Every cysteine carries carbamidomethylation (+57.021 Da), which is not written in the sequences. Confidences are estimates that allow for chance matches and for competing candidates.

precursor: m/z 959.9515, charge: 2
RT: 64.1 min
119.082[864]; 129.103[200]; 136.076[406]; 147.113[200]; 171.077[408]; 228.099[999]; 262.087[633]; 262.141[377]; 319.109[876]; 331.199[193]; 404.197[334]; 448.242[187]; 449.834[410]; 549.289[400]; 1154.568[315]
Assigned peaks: 129.103 (y1-H2O), 136.076 (immonium Y), 147.113 (y1), 262.087 (b2), 262.141 (y2), 319.109 (b3), 448.242 (y4), 549.289 (y5), 1154.568 (y10)
Shortlist:
1) TCGIADFLSNYQTSVDK, 0.90
Molecular formula: C82H127N21O30S
Explained intensity: 53%
Backbone bonds with an ion: 7 of 16
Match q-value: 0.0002
Protein match: Fibrinogen gamma chain (FGG, F6W2Y1)
Residues: 48-64
Species: Equus caballus
Neutral mass: 1917.888 Da

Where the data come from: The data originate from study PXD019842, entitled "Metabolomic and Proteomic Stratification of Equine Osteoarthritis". The sample material stems from Equus caballus. The sample: material: synovial fluid; extract: ProteoMiner depleted. Digest: trypsin. Run on Q Exactive.